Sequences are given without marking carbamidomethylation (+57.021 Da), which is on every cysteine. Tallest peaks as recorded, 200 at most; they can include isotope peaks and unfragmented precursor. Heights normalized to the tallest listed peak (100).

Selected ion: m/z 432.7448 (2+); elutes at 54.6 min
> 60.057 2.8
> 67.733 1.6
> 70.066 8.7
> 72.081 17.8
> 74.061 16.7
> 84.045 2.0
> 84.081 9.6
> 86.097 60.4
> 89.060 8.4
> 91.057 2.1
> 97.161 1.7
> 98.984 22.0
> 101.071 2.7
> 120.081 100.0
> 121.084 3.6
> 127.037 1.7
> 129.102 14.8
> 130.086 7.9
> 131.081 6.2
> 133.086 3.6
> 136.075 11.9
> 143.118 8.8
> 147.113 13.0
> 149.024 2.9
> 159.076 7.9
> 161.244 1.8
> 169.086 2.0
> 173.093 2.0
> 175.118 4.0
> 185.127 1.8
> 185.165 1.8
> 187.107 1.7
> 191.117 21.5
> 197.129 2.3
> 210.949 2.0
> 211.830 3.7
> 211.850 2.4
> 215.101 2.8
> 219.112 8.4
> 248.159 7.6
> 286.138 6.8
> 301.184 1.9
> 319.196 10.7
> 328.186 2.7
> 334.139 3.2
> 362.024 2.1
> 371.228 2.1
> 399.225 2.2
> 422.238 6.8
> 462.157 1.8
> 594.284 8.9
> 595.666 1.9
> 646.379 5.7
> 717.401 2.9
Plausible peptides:
#1 FADVIATK	98%
Modified residues: none | Formula: C40H65N9O12 | Precursor mass error: -0.3 ppm | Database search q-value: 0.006 | Precursor neutral mass: 863.475 Da | Order taken from the database: F1-A2, V4-I5
Fragment assignments: imm. V = 72.081, imm. T = 74.061, imm. K-NH3 = 84.081, imm. L/I = 86.097, imm. F = 120.081, imm. F 13C = 121.084, y1-H2O = 129.102, y1-NH3 = 130.086, y1 = 147.113, internal AT = 173.093, internal IA = 185.127, internal DV-CO = 187.107, a2 = 191.117, internal DV = 215.101, b2 = 219.112, y2 = 248.159, internal ADV = 286.138, y3-H2O = 301.184, y3 = 319.196, internal DVI = 328.186, b3 = 334.139, internal ADVI = 399.225, y6 = 646.379

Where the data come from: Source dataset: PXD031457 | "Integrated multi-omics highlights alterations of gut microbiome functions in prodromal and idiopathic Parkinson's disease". Multi-omics study (metagenomics, metatranscriptomics, metabolomics and metaproteomics) of fecal microbiomes from people with Parkinson's disease, people with idiopathic REM sleep behaviour disorder (a prodrome of Parkinson's disease) and healthy controls. These runs are label-free metaproteomics of stool samples, aimed at functional differences of the gut microbiome between the groups. Recorded for this sample: organism: human gut metagenome; material: feces; clinical group: idiopathic REM sleep behaviour disorder. Proteins were cut into peptides with trypsin. The instrument used was Q Exactive HF.